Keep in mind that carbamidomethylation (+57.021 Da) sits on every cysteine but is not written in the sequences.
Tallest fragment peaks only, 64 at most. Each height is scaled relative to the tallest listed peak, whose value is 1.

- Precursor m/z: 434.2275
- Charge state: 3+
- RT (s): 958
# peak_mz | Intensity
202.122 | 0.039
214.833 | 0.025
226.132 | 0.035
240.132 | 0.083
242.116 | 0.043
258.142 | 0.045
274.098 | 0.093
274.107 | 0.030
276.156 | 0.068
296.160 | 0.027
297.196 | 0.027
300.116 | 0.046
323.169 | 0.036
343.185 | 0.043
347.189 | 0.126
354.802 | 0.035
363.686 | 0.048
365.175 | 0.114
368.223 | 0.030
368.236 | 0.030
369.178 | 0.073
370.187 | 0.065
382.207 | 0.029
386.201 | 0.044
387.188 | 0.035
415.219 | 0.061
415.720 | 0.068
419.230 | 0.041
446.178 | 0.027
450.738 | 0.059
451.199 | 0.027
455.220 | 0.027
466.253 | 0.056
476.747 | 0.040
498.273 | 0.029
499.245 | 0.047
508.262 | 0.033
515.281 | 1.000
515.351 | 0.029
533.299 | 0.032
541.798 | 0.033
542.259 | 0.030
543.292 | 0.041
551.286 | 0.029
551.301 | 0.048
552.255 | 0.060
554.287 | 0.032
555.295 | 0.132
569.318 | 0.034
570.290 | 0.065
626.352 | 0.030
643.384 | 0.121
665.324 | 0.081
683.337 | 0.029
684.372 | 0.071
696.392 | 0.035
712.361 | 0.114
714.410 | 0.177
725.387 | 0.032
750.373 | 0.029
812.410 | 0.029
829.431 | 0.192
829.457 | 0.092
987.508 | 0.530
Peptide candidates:
1. EALSADAKPAAEK - confident, 99%
Modified residues: none
Calculated monoisotopic mass: 1299.6670 Da
Mass error: -4.9 ppm
Matched intensity: 55%
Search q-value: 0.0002
Protein match: TonB-dependent receptor (CCNA_03248, A0A0H3CB68)
Protein positions: 22-34
Protein's organism: Caulobacter vibrioides
Termini: one end was not made by the enzyme
Fragment annotation:
240.13  internal PAA
258.14  y5 2+
276.16  y2
296.16  b3-H2O
347.19  y3
368.22  internal AKPA
386.20  internal ADAK
415.22  y8 2+
450.74  y9 2+
515.28  y5
541.80  y11-H2O 2+
626.35  y6-NH3
643.38  y6
696.39  y7-H2O
714.41  y7
812.41  y8-NH3
829.43  y8
987.51  y10

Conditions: The sample comes from Caulobacter vibrioides NA1000. Caulobacter vibrioides strains with mutated or truncated PcoB (outer membrane copper transporter) and PcoA were compared by proteomics of periplasmic/outer membrane fractions. The study asks how the PcoB N-terminal domain affects PcoA and PcoB abundance and stability. Conditions of this sample: strain: NA1000; medium: PYE. Enzyme: trypsin. Spectra were acquired on timsTOF Pro.